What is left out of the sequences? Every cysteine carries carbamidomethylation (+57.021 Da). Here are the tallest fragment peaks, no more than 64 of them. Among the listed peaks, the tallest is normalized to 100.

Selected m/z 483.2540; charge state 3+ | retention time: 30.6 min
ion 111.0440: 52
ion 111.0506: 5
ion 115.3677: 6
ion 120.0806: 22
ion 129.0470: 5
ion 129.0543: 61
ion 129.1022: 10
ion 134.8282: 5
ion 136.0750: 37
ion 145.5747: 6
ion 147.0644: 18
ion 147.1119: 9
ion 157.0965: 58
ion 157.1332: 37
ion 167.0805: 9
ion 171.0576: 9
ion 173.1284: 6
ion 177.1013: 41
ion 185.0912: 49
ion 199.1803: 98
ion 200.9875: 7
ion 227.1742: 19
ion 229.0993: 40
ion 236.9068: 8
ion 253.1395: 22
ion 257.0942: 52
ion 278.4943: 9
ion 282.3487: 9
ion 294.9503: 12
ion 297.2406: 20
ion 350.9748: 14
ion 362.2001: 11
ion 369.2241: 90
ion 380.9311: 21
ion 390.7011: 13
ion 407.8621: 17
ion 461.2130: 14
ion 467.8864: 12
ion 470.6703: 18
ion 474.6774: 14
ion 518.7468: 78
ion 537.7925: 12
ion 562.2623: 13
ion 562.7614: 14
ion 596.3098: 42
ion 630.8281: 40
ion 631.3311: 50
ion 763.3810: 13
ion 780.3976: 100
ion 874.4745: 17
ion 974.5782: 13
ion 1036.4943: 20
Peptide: ILPSPCPSPHSQK (probable)
Modified residues: only the fixed ones
Elemental formula: C63H102N18O19S
Calculated mass: 1446.7289 Da
Explained intensity: 24%
Protein: Kinesin-like protein KIF6 (KIF6, Q6ZMV9)
Position in protein: 751-763
Species: Homo sapiens
Measured neutral mass: 1446.740 Da
Residues the ladder does not order: S4-C6, P7-S8, P9-H10, S11-Q12
Explained peaks: 147.1119 -> y1 +K, 362.2001 -> y3 +SQ, 596.3098 -> y5 +PH, 780.3976 -> y7 +PS, 390.7011 -> y7 2+, 562.7614 -> y10 2+ +SPC, 227.1742 -> b2 +IL, 129.1022 -> y1-H2O, 763.3810 -> y7-NH3, 199.1803 -> a2

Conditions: The material is from Homo sapiens. Peptides were produced with trypsin as the protease. Which fragmentation method? HCD.